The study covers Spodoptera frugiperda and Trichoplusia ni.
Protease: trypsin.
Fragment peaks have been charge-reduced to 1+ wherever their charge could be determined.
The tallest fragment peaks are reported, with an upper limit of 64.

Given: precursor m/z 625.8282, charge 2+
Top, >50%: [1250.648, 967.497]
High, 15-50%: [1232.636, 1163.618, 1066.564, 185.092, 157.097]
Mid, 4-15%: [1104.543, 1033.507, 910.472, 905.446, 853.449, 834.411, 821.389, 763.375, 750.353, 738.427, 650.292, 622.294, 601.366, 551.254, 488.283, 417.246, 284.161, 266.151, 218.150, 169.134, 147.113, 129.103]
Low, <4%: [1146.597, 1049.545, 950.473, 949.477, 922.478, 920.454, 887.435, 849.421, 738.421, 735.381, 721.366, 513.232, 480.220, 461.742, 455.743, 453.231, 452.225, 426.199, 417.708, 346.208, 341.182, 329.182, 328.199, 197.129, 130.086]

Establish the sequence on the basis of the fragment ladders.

Precursor m/z = 625.8282, charge = 2+, neutral mass = 1249.642 Da.

y series, reading in from the C-terminus, initial value water plus a proton (19.018):
y1 147.113: +128.095 = K
y2 218.150: +71.037 = A
y3 346.208: +128.058 = Q
y4 417.246: +71.038 = A
y5 488.283: +71.037 = A
y6 601.366: +113.083 = L/I
y7 738.427: +137.061 = H
y8 853.449: +115.022 = D
y9 910.472: +57.023 = G
y10 967.497: +57.025 = G
y11 1066.564: +99.067 = V
y12 1163.618: +97.054 = P
MH+ exceeds the last y ion by 87.03, corresponding to S

The b series is read from the N-terminus and starts from a proton (1.007):
b2 185.092: +184.085 = a gap that could be P + S
b3 284.161: +99.069 = V
b4 341.182: +57.021 = G
b6 513.232: +172.050 = a gap that could be D + G
b7 650.292: +137.060 = H
b8 763.375: +113.083 = L/I
b9 834.411: +71.036 = A
b10 905.446: +71.035 = A
b11 1033.507: +128.061 = Q
b12 1104.543: +71.036 = A
Delta mass, final b ion to full peptide (MH+ minus water): 128.10 = K

The peptide comes out as SPVGGDHLAAQAK, calculated mass 1249.641 Da. The masses do not tell L from I, so that choice is not read from the ladders.

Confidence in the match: very high
Ion assignments: y1 (147.113), y2 (218.150), y3 (346.208), y4 (417.246), y5 (488.283), y6 (601.366), y7 (738.427), y8 (853.449), y9 (910.472), y9++ (455.743), y10 (967.497), y11 (1066.564), y12 (1163.618), b2 (185.092), b3 (284.161), b4 (341.182), b6 (513.232), b7 (650.292), b8 (763.375), b9 (834.411), b9++ (417.708), b10 (905.446), b10++ (453.231), b11 (1033.507), b12 (1104.543), y1-H2O (129.103), y1-NH3 (130.086), y3-H2O (328.199), y3-NH3 (329.182), y10-H2O (949.477), y10-NH3 (950.473), y11-NH3 (1049.545), y12-NH3 (1146.597), b3-H2O (266.151), b10-H2O (887.435), a2 (157.097), a7 (622.294), a8 (735.381), precursor (1250.648), PV-CO internal (169.134), PV internal (197.129), PVGGD internal (426.199)